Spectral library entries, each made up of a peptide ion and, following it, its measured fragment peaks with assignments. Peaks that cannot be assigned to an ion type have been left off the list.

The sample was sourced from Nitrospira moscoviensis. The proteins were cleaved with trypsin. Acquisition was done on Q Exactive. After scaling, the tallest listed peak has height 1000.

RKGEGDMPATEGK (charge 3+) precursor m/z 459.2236
104.053|344 [immonium M]
129.102|1000 [y1-H2O]
130.086|422 [y1-NH3]
147.112|741 [y1]
204.134|372 [y2]
301.659|283 [y6^2]
322.160|344 [b6^2]
434.219|190 [y4]
505.258|223 [y5]
602.311|363 [y6]
643.309|565 [b6]
Confidence: confident

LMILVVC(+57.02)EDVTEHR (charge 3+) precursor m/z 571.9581
133.042|171 [immonium C(cam)]
175.117|386 [y1]
217.136|1000 [a2]
245.132|656 [b2]
312.179|247 [y2]
326.244|207 [int ILV]
523.220|249 [y8^2]
542.264|363 [y4]
641.333|378 [y5]
885.397|175 [y7]
1045.434|378 [y8]
1144.491|361 [y9]
Confidence: confident

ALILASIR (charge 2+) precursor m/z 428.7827
86.097|1000 [immonium L/I]
157.133|243 [a2]
175.118|116 [y1]
185.128|215 [b2]
446.271|200 [y4]
559.353|252 [y5]
672.433|141 [y6]
Confidence: confident